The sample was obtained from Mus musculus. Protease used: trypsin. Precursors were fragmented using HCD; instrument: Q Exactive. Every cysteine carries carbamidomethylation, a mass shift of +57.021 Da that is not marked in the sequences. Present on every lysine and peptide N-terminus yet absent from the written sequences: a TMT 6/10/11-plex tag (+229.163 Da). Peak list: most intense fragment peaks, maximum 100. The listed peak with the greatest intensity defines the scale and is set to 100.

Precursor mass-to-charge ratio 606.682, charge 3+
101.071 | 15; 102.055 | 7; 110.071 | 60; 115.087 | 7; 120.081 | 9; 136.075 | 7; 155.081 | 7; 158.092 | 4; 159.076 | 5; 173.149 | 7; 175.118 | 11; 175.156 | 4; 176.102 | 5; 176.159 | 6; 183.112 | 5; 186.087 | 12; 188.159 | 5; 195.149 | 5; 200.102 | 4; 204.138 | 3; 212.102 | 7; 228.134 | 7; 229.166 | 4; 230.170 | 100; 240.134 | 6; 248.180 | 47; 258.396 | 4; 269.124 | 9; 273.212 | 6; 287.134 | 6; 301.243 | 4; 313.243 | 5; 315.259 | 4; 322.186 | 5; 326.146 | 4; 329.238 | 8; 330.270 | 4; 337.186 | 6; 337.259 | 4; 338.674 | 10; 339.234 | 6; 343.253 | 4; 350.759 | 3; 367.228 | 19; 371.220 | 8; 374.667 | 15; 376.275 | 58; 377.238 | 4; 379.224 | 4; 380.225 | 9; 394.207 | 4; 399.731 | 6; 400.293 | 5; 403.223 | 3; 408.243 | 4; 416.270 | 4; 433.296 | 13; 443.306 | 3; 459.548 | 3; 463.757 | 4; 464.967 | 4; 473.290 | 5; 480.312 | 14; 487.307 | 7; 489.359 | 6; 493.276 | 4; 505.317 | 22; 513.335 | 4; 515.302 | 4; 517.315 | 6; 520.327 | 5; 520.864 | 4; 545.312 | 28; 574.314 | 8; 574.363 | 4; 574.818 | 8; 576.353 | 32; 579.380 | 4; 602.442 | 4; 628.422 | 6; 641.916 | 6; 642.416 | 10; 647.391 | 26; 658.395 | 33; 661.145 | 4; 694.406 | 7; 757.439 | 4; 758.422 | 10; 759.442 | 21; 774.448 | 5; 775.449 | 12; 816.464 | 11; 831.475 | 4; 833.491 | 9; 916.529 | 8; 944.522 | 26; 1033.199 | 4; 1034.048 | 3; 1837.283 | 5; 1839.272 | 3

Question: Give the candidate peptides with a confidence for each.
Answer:
* VSELTGQVQAAEK | 99%

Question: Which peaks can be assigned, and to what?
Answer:
m/z 101.07: Q immonium
m/z 102.06: E immonium
m/z 230.17: whole tag
m/z 269.12: int. TGQ-18
m/z 287.13: int. TGQ
m/z 301.24: a1
m/z 329.24: b1
m/z 376.28: y1
m/z 379.22: y5-18^2
m/z 416.27: b2
m/z 487.31: y2-18
m/z 493.28: y7-17^2
m/z 505.32: y2
m/z 517.32: a3
m/z 545.31: b3
m/z 576.35: y3
m/z 647.39: y4
m/z 658.40: b4
m/z 757.44: y5-18
m/z 758.42: y5-17
m/z 759.44: b5
m/z 775.45: y5
m/z 816.46: b6
m/z 916.53: a7
m/z 944.52: b7